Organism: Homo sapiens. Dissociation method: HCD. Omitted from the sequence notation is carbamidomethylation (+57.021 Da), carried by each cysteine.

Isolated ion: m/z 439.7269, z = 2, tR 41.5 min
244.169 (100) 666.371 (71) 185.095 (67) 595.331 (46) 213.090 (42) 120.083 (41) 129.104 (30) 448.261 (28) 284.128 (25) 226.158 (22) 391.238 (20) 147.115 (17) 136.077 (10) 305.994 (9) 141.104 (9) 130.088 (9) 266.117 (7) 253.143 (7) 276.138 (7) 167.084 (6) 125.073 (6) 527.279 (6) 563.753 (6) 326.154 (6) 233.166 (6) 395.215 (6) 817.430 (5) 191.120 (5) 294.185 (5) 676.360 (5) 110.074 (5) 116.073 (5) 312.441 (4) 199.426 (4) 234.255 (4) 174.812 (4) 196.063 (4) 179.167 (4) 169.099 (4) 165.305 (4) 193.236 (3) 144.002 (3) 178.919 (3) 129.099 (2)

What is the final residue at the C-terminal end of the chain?
Lysine, K.

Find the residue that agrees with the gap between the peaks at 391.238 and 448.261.
The gap comes to 57.023. The residue that fits is glycine (G), residue mass 57.021.

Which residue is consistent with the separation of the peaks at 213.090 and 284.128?
Gap 71.038: alanine (A), residue mass 71.037.

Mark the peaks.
{"120.083": "imm(F)", "129.104": "y1-H2O", "130.088": "y1-NH3", "141.104": "PA-CO internal", "147.115": "y1", "169.099": "PA internal", "185.095": "a2", "213.090": "b2", "226.158": "y2-H2O", "244.169": "y2", "266.117": "b3-H2O", "276.138": "AFG internal", "284.128": "b3", "391.238": "y3", "448.261": "y4", "595.331": "y5", "666.371": "y6"}

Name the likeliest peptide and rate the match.
DPAFGFPK (secure)